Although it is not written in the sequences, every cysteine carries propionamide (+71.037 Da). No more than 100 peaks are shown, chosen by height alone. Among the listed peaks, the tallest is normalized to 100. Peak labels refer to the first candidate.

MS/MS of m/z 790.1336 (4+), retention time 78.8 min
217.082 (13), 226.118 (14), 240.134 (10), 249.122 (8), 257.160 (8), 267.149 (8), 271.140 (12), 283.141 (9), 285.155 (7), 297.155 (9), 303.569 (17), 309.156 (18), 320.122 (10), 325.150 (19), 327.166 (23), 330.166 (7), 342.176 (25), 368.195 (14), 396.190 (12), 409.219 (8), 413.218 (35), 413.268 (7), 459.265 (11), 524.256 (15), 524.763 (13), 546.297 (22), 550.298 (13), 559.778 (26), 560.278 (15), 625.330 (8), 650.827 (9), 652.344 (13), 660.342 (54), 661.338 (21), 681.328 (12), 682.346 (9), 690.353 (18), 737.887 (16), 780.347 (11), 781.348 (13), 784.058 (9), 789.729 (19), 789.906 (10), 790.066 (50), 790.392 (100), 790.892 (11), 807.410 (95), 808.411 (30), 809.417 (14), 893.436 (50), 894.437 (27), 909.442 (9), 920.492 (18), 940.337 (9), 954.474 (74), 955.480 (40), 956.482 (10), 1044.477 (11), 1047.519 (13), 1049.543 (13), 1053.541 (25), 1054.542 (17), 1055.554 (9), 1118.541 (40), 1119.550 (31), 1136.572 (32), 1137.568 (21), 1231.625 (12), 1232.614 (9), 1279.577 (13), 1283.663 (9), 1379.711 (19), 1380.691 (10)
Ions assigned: AGP internal (226.118); APA internal (240.134); FT internal (249.122); y2-NH3 (257.160); AAQ internal (271.140); PGQ internal (283.141); ANV internal (285.155); QAP internal (297.155); PTQ-H2O internal (309.156); b4-NH3 (325.150); PTQ internal (327.166); b4 (342.176); b5-NH3 (396.190); b5 (413.218); y4 (459.265); y5 (546.297); b8 (652.344); y6 (660.342); y12++ (690.353); y7 (807.410); y7 isotope (808.411); y7 2nd isotope (809.417); y16++ (893.436); y8 (954.474); y8 isotope (955.480); y8 2nd isotope (956.482); y9 (1053.541); y9 isotope (1054.542); y9 2nd isotope (1055.554); y12 (1379.711)
Candidates, best first:
1. AAAQAPAAGPGQM[Oxidation]SFTFASPTQVFFNSANVR (prob. 0.65)
2. AAAQAPAAGP[Oxidation]GQMSFTFASPTQVFFNSANVR (prob. 0.25)
Source protein: ATP synthase F(1) complex subunit delta, mitochondrial (ATP5F1D, P05630)
Residues: 26-56
Taxon: Bos taurus
Neutral mass: 3156.505 Da

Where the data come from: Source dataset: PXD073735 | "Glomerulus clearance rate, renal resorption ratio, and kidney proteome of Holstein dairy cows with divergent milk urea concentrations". In terms of species, the sample is from Bos taurus. Conditions of this sample: strain: German Holstein; material: kidney cortex and medulla; medium: total mixed ration, 15% crude protein. The protease used was trypsin. For these measurements the instrument was Q Exactive HF.